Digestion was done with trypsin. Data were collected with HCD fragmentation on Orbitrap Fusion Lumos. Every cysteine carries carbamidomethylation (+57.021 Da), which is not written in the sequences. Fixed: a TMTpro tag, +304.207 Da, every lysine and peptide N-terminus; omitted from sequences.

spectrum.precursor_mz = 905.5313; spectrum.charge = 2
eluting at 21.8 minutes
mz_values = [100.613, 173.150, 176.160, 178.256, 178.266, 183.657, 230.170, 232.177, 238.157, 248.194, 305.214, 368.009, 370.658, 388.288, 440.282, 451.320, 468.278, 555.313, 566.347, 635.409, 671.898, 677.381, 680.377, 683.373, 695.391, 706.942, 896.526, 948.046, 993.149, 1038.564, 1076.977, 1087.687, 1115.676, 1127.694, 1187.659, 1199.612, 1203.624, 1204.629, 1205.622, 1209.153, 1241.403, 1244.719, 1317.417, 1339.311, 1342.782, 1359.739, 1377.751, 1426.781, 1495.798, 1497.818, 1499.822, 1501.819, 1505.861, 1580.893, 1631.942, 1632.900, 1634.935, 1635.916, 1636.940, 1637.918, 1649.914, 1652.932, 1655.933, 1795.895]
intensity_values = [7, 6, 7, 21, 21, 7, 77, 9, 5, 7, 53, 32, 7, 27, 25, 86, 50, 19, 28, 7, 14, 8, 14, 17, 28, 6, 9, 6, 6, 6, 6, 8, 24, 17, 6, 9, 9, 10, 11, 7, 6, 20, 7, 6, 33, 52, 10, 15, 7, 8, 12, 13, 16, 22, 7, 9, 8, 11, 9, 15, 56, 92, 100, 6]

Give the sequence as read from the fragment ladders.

The precursor appears at m/z 905.5313 with charge 2+; its neutral mass is 1809.048 Da.

From a start of water plus a proton (19.018), the y ions read from the C-terminal end:
y1 451.320: +432.302 = K(+304.21)
y2 566.347: +115.027 = D
y3 695.391: +129.044 = E
y4 1127.694: +432.303 = K(+304.21)
y6 1342.782: +215.088 = a gap (could be N + T, or Q + S, in either order)
Subtract the last y ion from the whole peptide (MH+): 467.27 = Y with the terminal +304.21

b series, N-terminal residue first, counted from a proton (1.007):
b1 468.278: +467.271 = Y with the terminal +304.21
b2 555.313: +87.035 = S
b3 683.373: +128.060 = Q
b4 1115.676: +432.303 = K(+304.21)
b5 1244.719: +129.043 = E
b6 1359.739: +115.020 = D
Interval from the last b ion to the full peptide (MH+ less H2O): 432.31 = K(+304.21)

Spectrum assigned to YSQKEDK (calc. 1809.045 Da).

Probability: 0.99
Peak labels: tag ion at 305.214 | a1+ at 440.282 | y1+ at 451.320 | b1+ at 468.278 | b2+ at 555.313 | y2+ at 566.347 | y6++ at 671.898 | y3-H2O+ at 677.381 | b6++ at 680.377 | b3+ at 683.373 | y3+ at 695.391 | precursor-H2O++ at 896.526 | b4+ at 1115.676 | y4+ at 1127.694 | b5+ at 1244.719 | y6+ at 1342.782 | b6+ at 1359.739